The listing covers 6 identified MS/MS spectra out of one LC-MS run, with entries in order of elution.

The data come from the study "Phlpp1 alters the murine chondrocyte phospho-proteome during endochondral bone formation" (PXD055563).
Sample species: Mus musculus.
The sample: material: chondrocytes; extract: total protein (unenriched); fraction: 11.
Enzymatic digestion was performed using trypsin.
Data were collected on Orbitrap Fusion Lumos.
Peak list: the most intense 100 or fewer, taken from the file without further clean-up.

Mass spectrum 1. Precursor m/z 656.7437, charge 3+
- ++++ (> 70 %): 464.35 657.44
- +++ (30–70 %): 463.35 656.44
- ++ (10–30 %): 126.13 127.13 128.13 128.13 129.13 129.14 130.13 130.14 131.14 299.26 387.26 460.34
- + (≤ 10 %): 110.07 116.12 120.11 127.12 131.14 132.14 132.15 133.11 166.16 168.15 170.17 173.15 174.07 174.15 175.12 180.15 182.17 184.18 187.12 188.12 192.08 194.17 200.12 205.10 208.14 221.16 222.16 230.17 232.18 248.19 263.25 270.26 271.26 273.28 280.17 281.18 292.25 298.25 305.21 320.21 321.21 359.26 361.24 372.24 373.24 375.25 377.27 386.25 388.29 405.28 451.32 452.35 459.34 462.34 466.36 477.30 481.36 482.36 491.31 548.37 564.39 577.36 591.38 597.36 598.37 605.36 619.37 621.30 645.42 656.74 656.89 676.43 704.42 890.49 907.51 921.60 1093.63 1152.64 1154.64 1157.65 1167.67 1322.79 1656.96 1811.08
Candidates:
  [TMTpro]-ATQVGEK[TMTpro]PPK[TMTpro] as its M+1 isotope	0.90
Modified residues: a TMTpro tag on the N-terminus, a TMTpro tag on K7 and a TMTpro tag on K10
Calculated monoisotopic mass: 1966.2033 Da
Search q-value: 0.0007
Interpreted peaks: reporter ion = 126.13, reporter ion = 127.12, reporter ion = 127.13, reporter ion = 128.13, reporter ion = 128.13, reporter ion = 129.13, reporter ion = 129.14, reporter ion = 130.13, reporter ion = 130.14, reporter ion = 131.14, reporter ion = 131.14, reporter ion = 132.14, reporter ion = 132.15, whole tag = 305.21, y1 = 451.32, b2 = 477.30, y2 = 548.37, a3 = 577.36, b3 = 605.36, y3 = 645.42, a4 = 676.43, b4 = 704.42, b6 = 890.49, b7 = 1322.79

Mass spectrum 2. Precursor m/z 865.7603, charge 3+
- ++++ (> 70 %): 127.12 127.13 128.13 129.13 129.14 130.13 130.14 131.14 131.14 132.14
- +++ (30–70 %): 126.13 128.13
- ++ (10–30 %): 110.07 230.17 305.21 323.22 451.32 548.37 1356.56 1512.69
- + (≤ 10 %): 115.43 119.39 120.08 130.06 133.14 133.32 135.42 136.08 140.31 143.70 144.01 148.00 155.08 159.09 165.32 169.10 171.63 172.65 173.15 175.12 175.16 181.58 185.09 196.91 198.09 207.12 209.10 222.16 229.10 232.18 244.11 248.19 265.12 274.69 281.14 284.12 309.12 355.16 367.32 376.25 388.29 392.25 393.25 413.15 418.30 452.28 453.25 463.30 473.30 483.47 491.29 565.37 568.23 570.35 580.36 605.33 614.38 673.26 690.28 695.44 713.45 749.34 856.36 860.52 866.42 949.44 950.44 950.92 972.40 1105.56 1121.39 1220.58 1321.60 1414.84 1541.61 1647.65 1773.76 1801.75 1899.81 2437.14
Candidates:
  [TMTpro]-WNSPAEEGLSDC[Carbamidomethyl]EVFPK[TMTpro] and a sodium ion in place of a proton (+21.982 Da), position not fixed by the fragments	0.90
Interpreted peaks: imm(F) = 120.08, reporter ion = 126.13, reporter ion = 127.12, reporter ion = 127.13, reporter ion = 128.13, reporter ion = 128.13, reporter ion = 129.13, reporter ion = 129.14, reporter ion = 130.13, reporter ion = 130.14, reporter ion = 131.14, reporter ion = 131.14, reporter ion = 132.14, reporter ion = 133.14, imm(W) = 159.09, y2(2+) = 274.69, whole tag = 305.21, y1 = 451.32, a1 = 463.30, b1 = 491.29, y2 = 548.37, b2 = 605.33, y3 = 695.44, y7 = 1220.58, b11 = 1512.69, a13 = 1773.76, b13 = 1801.75

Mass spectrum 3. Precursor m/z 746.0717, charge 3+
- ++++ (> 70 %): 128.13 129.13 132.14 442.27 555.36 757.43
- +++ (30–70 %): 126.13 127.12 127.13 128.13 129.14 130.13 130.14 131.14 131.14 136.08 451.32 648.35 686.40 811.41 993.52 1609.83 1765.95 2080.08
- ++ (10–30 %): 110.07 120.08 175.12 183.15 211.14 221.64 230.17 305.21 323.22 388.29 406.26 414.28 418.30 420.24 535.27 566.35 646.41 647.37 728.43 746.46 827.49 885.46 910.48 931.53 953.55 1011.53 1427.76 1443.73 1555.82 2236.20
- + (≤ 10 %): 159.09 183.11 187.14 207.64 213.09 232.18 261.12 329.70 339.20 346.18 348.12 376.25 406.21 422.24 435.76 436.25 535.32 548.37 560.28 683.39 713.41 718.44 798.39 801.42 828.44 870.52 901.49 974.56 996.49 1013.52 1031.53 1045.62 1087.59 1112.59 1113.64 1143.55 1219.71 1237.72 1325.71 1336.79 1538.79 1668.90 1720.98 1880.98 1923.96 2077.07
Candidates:
  [TMTpro]-N[Deamidated]DIYVTLVQGDFDK[TMTpro]	0.99
Modified residues: a TMTpro tag on the N-terminus, deamidation on N1 and a TMTpro tag on K14
Calculated monoisotopic mass: 2235.1920 Da
Mass error: +0.6 ppm
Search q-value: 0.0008
Interpreted peaks: imm(F) = 120.08, reporter ion = 126.13, reporter ion = 127.12, reporter ion = 127.13, reporter ion = 128.13, reporter ion = 128.13, reporter ion = 129.13, reporter ion = 129.14, reporter ion = 130.13, reporter ion = 130.14, reporter ion = 131.14, reporter ion = 131.14, reporter ion = 132.14, imm(Y) = 136.08, whole tag = 305.21, y4-17(2+) = 406.21, b1 = 420.24, y1 = 451.32, b2 = 535.27, y2 = 566.35, b3 = 648.35, y3 = 713.41, b4 = 811.41, y4 = 828.44, y5 = 885.46, b5 = 910.48, b6-18 = 993.52, y6-17 = 996.49, b6 = 1011.53, y6 = 1013.52, y7 = 1112.59, precursor = 2236.20

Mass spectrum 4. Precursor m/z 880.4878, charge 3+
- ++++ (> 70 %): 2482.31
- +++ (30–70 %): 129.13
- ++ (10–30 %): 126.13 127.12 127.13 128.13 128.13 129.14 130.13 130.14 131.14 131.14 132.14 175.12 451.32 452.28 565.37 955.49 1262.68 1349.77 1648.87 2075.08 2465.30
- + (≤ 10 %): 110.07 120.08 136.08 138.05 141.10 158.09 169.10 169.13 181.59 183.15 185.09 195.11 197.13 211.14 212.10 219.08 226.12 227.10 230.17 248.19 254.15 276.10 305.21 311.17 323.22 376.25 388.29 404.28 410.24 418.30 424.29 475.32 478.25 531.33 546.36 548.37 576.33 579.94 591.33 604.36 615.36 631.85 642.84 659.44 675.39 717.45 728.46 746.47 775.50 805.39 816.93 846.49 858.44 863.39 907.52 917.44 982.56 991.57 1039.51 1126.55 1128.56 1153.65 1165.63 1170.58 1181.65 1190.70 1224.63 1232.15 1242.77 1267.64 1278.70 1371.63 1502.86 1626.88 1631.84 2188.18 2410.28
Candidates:
  [TMTpro]-FIPLSEPAPVPPIPNEQQLAR, carrying a sodium ion in place of a proton (+21.982 Da) at an undetermined site	0.90
Interpreted peaks: imm(F) = 120.08, reporter ion = 126.13, reporter ion = 127.12, reporter ion = 127.13, reporter ion = 128.13, reporter ion = 128.13, reporter ion = 129.13, reporter ion = 129.14, reporter ion = 130.13, reporter ion = 130.14, reporter ion = 131.14, reporter ion = 131.14, reporter ion = 132.14, y1-17 = 158.09, y1 = 175.12, whole tag = 305.21, a1 = 424.29, b1 = 452.28, y8(2+) = 478.25, b2 = 565.37, y5 = 615.36, y11(2+) = 631.85, b4 = 775.50, y7 = 858.44, y8 = 955.49, a8 = 1153.65, y10 = 1165.63, b8 = 1181.65, y11 = 1262.68, b9 = 1278.70, y15 = 1626.88, y19 = 2075.08, y20 = 2188.18

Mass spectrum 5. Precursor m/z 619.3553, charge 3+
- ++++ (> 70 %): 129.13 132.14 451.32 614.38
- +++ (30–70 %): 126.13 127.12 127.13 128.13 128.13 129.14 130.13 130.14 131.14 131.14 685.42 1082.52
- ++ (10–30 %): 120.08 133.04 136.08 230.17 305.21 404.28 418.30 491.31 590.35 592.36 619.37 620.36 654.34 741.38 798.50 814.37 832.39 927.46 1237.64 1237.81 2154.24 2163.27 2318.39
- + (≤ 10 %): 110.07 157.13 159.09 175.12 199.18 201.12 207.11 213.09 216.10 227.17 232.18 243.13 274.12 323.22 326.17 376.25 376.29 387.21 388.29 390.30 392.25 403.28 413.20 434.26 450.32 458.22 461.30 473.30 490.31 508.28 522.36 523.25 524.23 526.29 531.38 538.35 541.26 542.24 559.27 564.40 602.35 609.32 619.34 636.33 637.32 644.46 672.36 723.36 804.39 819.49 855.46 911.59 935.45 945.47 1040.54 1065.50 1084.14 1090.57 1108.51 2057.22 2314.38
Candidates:
  QSLETIC[Carbamidomethyl]LLLAYK[TMTpro]	0.99
Modified residues: carbamidomethylation on C7 and a TMTpro tag on K13
Calculated monoisotopic mass: 1855.0450 Da
Mass error: -0.5 ppm
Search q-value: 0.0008
Interpreted peaks: reporter ion = 126.13, reporter ion = 127.12, reporter ion = 127.13, reporter ion = 128.13, reporter ion = 128.13, reporter ion = 129.13, reporter ion = 129.14, reporter ion = 130.13, reporter ion = 130.14, reporter ion = 131.14, reporter ion = 131.14, reporter ion = 132.14, imm(C(cam)) = 133.04, imm(Y) = 136.08, b2 = 216.10, whole tag = 305.21, int IC[Carbamidomethyl]L = 387.21, y1 = 451.32, b4 = 458.22, b5-18 = 541.26, b5-17 = 542.24, b5 = 559.27, y2 = 614.38, b6-18 = 654.34, b6 = 672.36, y3 = 685.42, y4 = 798.50, a7 = 804.39, b7-18 = 814.37, b7 = 832.39, y5 = 911.59, b8-18 = 927.46, b8 = 945.47, b9-18 = 1040.54

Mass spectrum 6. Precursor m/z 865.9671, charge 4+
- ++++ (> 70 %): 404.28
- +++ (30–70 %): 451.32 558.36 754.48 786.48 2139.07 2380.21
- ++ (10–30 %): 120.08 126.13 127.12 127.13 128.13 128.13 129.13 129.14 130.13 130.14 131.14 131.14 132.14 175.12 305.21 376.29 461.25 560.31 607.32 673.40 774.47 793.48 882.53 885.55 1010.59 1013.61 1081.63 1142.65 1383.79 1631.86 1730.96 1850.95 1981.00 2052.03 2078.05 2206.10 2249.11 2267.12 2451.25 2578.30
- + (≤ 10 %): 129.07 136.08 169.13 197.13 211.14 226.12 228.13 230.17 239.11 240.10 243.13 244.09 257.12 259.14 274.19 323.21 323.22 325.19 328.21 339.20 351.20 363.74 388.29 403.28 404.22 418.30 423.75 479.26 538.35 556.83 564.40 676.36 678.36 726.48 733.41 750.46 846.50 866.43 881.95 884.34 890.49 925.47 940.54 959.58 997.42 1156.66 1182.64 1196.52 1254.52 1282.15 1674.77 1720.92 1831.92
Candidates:
  [TMTpro]-VPGPVQQALQSAEMSLDQIEQVILVGGATR + a sodium ion in place of a proton (+21.982 Da) (site open)	0.90
Interpreted peaks: reporter ion = 126.13, reporter ion = 127.12, reporter ion = 127.13, reporter ion = 128.13, reporter ion = 128.13, int GA = 129.07, reporter ion = 129.13, reporter ion = 129.14, reporter ion = 130.13, reporter ion = 130.14, reporter ion = 131.14, reporter ion = 131.14, reporter ion = 132.14, int PV-28 = 169.13, y1 = 175.12, int PV = 197.13, int VQ = 228.13, int IE = 243.13, int DQ = 244.09, int QQ = 257.12, y2-17 = 259.14, whole tag = 305.21, int PVQ = 325.19, int PGPV = 351.20, a1 = 376.29, y4 = 404.22, b1 = 404.28, y5 = 461.25, int PGPVQ = 479.26, b3 = 558.36, y6 = 560.31, int PGPVQQ = 607.32, y7 = 673.40, a5 = 726.48, b5 = 754.48, y8 = 786.48, b6 = 882.53, y9 = 885.55, b7 = 1010.59, y10 = 1013.61, b8 = 1081.63, y11 = 1142.65, y13 = 1383.79, b13 = 1631.86, b15-18 = 1831.92, y18 = 1981.00, y19 = 2052.03, b17 = 2078.05, y20 = 2139.07, b18 = 2206.10, y21-18 = 2249.11, y21 = 2267.12, y22 = 2380.21, y23 = 2451.25